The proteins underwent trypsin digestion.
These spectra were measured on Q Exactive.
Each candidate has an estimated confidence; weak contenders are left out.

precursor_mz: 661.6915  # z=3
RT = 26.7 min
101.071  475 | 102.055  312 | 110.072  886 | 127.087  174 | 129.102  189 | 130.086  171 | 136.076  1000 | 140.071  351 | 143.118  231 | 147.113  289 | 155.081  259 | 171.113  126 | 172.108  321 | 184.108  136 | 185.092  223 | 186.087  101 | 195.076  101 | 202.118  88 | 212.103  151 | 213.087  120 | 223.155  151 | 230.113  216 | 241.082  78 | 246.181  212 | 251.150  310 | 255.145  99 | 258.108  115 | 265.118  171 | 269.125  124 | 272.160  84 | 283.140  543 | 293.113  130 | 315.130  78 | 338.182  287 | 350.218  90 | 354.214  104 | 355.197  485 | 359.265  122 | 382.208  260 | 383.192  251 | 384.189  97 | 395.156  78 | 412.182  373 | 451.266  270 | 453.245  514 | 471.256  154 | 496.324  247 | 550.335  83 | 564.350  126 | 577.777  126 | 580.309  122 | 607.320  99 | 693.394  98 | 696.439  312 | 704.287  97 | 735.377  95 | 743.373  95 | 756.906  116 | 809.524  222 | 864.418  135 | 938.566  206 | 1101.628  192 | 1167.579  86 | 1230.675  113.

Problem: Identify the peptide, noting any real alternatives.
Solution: {"QTGLAPGQEYEISLHIVK": "99%"}

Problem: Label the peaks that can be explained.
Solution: 101.071 = a(1); 102.055 = imm E; 110.072 = imm H; 127.087 = int. PG-CO; 129.102 = y(1)-H2O; 130.086 = y(1)-NH3; 136.076 = imm Y; 143.118 = int. GL-CO; 147.113 = y(1); 155.081 = int. PG; 171.113 = int. GL; 186.087 = int. GQ; 202.118 = a(2); 212.103 = b(2)-H2O; 213.087 = b(2)-NH3; 223.155 = int. LH-CO; 230.113 = b(2); 246.181 = y(2); 251.150 = int. LH; 258.108 = int. QE; 265.118 = int. EY-CO; 269.125 = b(3)-H2O; 272.160 = int. TGL; 283.140 = int. PGQ; 293.113 = int. EY; 315.130 = int. GQE; 338.182 = int. SLH; 350.218 = int. HIV; 359.265 = y(3); 382.208 = b(4)-H2O; 383.192 = b(4)-NH3; 412.182 = int. PGQE; 451.266 = int. ISLH; 453.245 = b(5)-H2O; 471.256 = b(5); 496.324 = y(4); 607.320 = b(7)-H2O; 696.439 = y(6); 704.287 = int. PGQEYE; 735.377 = b(8)-H2O; 756.906 = y(13)²⁺; 809.524 = y(7); 864.418 = b(9)-H2O; 938.566 = y(8); 1101.628 = y(9); 1230.675 = y(10)

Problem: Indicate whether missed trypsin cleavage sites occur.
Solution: Zero missed sites.

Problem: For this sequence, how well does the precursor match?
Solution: Theoretical m/z 661.6897; mass error +2.7 ppm.

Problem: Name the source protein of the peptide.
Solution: Tenascin (TNC, P24821), residues 770 to 787.

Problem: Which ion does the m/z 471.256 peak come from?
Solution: m/z 471.256 is b(5): the first 5 residues (QTGLA), charge 1+.